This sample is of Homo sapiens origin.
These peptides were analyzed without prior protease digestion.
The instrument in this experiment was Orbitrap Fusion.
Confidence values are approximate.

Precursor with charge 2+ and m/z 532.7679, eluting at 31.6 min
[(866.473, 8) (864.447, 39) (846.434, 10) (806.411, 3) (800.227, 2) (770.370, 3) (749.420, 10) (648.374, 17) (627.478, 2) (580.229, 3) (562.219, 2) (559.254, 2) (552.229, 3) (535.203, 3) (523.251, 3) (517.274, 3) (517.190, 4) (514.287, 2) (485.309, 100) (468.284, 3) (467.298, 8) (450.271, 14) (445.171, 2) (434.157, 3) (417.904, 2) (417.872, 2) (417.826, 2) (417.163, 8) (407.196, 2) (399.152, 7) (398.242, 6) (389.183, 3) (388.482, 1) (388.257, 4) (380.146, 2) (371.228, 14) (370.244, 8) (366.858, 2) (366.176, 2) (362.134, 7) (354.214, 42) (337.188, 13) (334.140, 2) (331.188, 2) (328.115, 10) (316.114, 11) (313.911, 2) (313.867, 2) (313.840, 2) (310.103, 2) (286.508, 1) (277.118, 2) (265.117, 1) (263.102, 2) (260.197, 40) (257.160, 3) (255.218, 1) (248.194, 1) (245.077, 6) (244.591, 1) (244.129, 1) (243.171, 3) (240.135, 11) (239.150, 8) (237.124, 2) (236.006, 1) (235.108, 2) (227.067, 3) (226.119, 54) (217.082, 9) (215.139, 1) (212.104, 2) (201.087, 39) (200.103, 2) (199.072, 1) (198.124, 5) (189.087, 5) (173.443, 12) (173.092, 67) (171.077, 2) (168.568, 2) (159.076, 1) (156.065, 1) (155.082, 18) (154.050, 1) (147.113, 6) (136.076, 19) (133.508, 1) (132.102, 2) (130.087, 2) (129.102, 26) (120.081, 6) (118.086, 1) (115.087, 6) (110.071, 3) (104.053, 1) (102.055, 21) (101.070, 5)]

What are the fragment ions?
101.070 (imm Q); 102.055 (imm E); 132.102 (y(1)); 136.076 (imm Y); 173.092 (a(2)); 189.087 (internal DT-28); 198.124 (internal PQ-28); 199.072 (internal DT-18); 201.087 (b(2)); 217.082 (internal DT); 226.119 (internal PQ); 227.067 (internal ED-18); 237.124 (internal TY-28); 243.171 (y(2)-17); 245.077 (internal ED); 257.160 (internal QK); 260.197 (y(2)); 265.117 (internal TY); 316.114 (b(3)); 354.214 (internal PQK); 362.134 (internal DTY-18); 370.244 (y(3)-18); 371.228 (y(3)-17); 380.146 (internal DTY); 388.257 (y(3)); 389.183 (internal YPQ); 399.152 (b(4)-18); 417.163 (b(4)); 467.298 (y(4)-18); 468.284 (y(4)-17); 485.309 (y(4)); 517.274 (internal YPQK); 552.229 (a(5)); 562.219 (b(5)-18); 580.229 (b(5)); 648.374 (y(5)); 749.420 (y(6)); 846.434 (y(7)-18); 864.447 (y(7))

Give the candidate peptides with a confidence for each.
AEDTYPQKI
Confidence: 99%

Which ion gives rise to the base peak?
m/z 485.309 is y(4): the last 4 residues (PQKI), charge 1+.

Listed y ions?
y1, y2, y3, y4, y5, y6 and y7.